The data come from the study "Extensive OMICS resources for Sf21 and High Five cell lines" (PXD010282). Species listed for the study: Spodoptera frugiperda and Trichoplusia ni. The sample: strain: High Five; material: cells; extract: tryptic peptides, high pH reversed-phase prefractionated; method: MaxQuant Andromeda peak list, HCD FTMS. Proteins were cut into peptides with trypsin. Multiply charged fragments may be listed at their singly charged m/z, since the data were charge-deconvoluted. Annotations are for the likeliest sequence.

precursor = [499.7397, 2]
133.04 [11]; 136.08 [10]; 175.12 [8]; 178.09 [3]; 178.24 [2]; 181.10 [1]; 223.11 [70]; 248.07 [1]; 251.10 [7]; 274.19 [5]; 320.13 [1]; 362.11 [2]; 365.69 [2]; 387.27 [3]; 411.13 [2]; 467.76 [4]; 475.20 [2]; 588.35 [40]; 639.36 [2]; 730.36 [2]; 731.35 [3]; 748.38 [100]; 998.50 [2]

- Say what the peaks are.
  {"175.12": "y1", "274.19": "y2", "387.27": "y3", "588.35": "y5", "748.38": "y6", "251.10": "b2", "411.13": "b3", "730.36": "y6-H2O", "731.35": "y6-NH3", "365.69": "y6-H2O++", "223.11": "a2", "248.07": "internal C[+57.0215]S", "362.11": "internal C[+57.0215]SN", "475.20": "internal C[+57.0215]SNI", "133.04": "Imm-C(cam)", "136.08": "Imm-Y"}

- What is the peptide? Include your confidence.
  SYC[+57.0215]SNIVR
P(correct): 99%